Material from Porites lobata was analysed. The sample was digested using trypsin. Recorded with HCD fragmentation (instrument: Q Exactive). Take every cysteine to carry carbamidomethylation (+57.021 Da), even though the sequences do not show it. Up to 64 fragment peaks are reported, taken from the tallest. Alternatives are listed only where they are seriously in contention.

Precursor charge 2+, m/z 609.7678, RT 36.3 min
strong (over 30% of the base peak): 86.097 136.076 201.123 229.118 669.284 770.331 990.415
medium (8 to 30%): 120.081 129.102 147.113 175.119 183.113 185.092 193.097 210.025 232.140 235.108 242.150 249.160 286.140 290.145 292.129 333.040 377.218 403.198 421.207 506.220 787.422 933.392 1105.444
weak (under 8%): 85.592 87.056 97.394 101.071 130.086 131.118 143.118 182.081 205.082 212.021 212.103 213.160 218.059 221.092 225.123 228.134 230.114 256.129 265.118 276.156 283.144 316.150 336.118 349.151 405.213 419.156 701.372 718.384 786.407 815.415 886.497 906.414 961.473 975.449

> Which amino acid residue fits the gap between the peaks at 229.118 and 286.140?
The distance between the peaks is 57.022, which fits the residue mass of glycine (G), 57.021.

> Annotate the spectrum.
86.097 imm L/I
136.076 imm Y
175.119 y1
193.097 internal GY-CO
201.123 a2
221.092 internal GY
229.118 b2
265.118 internal YT
286.140 b3
290.145 y2
336.118 internal DGY
506.220 y4
669.284 y5
770.331 y6
933.392 y7
990.415 y8
1105.444 y9

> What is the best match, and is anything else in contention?
LDGYTYSEDR (0.99)

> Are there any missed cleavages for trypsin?
Count: 0.

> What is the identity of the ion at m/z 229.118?
At m/z 229.118: b2, corresponding to the first 2 residues (LD), charge 1+.

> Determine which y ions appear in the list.
y1, y2, y4, y5, y6, y7, y8 and y9.